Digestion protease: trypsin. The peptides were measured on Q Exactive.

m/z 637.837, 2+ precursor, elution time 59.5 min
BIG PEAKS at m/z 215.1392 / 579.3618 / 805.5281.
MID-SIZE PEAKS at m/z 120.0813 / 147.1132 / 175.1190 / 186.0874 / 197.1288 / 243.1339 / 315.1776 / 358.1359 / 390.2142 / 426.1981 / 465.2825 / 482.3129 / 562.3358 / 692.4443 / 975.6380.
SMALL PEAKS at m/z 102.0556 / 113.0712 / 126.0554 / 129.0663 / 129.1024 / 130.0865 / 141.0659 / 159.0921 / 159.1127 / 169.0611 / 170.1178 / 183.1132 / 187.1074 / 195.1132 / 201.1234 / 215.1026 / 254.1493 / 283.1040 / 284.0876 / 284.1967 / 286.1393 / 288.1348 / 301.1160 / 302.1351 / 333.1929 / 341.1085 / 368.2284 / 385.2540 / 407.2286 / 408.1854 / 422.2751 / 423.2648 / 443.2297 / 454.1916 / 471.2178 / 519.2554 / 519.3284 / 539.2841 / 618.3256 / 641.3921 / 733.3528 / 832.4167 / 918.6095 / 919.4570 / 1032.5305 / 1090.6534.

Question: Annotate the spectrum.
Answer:
mz,ion
102.0556,a1
129.1024,y1-H2O
130.0865,y1-NH3
147.1132,y1
159.0921,W immonium
215.1392,a2
243.1339,b2
286.1393,int(VEG)
302.1351,int(SVD)
333.1929,y2
390.2142,y3
519.2554,y4
618.3256,y5
733.3528,y6
832.4167,y7
919.4570,y8
1032.5305,y9

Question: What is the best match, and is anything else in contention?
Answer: EILSVDVEGWK 0.99
Likely also present: NADGILIPPPLR (2+, m/z 638.38): y1 175.1190, b2 186.0874, b3 301.1160, b4 358.1359, y3 385.2540, b5 471.2178, y4 482.3129, y5 579.3618, y6 692.4443, y7 805.5281, y8 918.6095, y9 975.6380